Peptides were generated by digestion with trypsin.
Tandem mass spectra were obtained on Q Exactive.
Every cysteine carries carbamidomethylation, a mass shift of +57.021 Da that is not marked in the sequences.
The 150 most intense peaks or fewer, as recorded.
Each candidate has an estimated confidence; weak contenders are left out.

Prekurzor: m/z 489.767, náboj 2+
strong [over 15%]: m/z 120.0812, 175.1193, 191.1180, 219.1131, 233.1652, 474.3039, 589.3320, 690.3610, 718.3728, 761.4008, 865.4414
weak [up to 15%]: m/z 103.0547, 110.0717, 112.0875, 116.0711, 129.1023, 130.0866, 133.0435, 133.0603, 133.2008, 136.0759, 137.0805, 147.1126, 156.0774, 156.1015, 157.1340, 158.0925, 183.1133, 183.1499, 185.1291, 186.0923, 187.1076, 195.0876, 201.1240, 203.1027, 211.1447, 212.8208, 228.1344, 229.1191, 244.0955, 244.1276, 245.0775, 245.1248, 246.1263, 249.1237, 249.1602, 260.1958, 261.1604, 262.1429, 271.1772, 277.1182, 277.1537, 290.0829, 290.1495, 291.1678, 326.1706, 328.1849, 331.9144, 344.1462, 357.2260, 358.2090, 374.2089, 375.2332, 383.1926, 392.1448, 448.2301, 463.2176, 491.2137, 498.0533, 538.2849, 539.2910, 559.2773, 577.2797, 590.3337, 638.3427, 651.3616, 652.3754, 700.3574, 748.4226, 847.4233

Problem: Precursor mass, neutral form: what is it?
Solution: Neutral mass = 2 × (m/z − 1.00728) = 977.519 Da.

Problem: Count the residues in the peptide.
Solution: Peptide length = 8 residues.

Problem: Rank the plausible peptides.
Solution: IFKEAENK
Confidence in the match: 0.95

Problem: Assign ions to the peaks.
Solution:
ion	m/z
y1	147.11
y7	865.44
b2	261.16
b5	589.33
b6	718.37
y1-H2O	129.10
y1-NH3	130.09
y2-NH3	244.13
y7-H2O	847.42
b6-H2O	700.36
a2	233.17
imm F	120.08
b5 iso1	590.33

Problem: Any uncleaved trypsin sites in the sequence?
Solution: missed=1; after K3.